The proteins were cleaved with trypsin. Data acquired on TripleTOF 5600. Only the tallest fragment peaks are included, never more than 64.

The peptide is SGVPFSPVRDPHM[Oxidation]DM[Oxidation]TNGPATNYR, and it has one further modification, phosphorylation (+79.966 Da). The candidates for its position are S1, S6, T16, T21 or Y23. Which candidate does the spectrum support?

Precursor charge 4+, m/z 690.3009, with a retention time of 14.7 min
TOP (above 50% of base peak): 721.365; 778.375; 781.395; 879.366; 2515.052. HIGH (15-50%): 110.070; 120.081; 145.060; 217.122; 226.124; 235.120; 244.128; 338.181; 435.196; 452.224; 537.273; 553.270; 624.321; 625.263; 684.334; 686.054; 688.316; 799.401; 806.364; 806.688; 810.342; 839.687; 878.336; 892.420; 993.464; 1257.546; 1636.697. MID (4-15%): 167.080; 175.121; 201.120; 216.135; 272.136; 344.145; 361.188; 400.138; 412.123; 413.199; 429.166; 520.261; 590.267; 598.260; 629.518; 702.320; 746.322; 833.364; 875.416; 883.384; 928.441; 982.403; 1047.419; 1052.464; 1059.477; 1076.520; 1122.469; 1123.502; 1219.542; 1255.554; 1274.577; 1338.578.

Ion(s) b2 at 145.060, b3 at 244.128 and y21 at 2515.052: match for S6, no match for S1. Agreement with y9 at 993.464, y18^2+ at 1052.464 and y14 at 1636.697 is found for S6 but not for T16. Looking at y4 at 553.270, y6 at 721.365 and y7 at 778.375, the match is with S6, not with T21. The modification is assigned to S6: SGVPFS[Phospho]PVRDPHM[Oxidation]DM[Oxidation]TNGPATNYR.

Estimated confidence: 99%
Explained peaks:
y1 +R	175.121
y2 +Y	338.181
y3 +N	452.224
y4 +T	553.270
y5 +A	624.321
y6 +P	721.365
y6^2+	361.188
y7 +G	778.375
y8 +N	892.420
y9 +T	993.464
y11 +DM[Oxidation]	1255.554
y14 +PHM[Oxidation]	1636.697
y18^2+	1052.464
y21 +PFS[Phospho]	2515.052
y21^4+	629.518
b2 +SG	145.060
b3 +V	244.128
b11	1219.542
y3-NH3	435.196
y8-NH3	875.416
y10-NH3	1123.502
y14-NH3^2+	810.342
b8-H2O	833.364
b12-H2O	1338.578
b17-NH3^2+	982.403
a3	216.135
precursor-NH3^4+	686.054
internal PH	235.120
internal RD	272.136
internal PFS[Phospho]	412.123
immonium H	110.070
immonium F	120.081